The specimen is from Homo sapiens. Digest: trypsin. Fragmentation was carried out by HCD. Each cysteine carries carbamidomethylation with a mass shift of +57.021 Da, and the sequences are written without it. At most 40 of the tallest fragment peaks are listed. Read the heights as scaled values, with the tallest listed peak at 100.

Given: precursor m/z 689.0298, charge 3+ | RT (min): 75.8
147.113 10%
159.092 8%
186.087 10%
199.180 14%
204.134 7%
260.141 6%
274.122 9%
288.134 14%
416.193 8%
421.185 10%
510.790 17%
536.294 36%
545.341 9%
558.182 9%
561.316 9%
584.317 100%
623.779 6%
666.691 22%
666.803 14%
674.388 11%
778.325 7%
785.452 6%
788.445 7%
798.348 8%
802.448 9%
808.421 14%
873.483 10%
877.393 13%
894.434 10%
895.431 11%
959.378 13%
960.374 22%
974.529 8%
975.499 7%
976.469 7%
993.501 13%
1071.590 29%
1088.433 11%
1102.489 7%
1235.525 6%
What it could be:
#1 GQAGPPESLGVPTAQEASVLR with an M+1 precursor: 90%
Modified residues: none
Intensity explained: 31%
Cleavages seen: 8 of 20
From protein: Nuclear receptor corepressor 2 (NCOR2, Q9Y618)
Residues: 1176-1196
Organism: Homo sapiens
Precursor neutral mass: 2064.068 Da (M+1 peak)
Labelled peaks: y10 2+ (536.294), y10 (1071.590), b11 (993.501), y6 (674.388), b10 isotope (895.431), b2 (186.087), b10 (894.434), y8 (873.483), y7 (802.448), y5 (545.341), y9 (974.529), b11-H2O (975.499), b11-NH3 (976.469)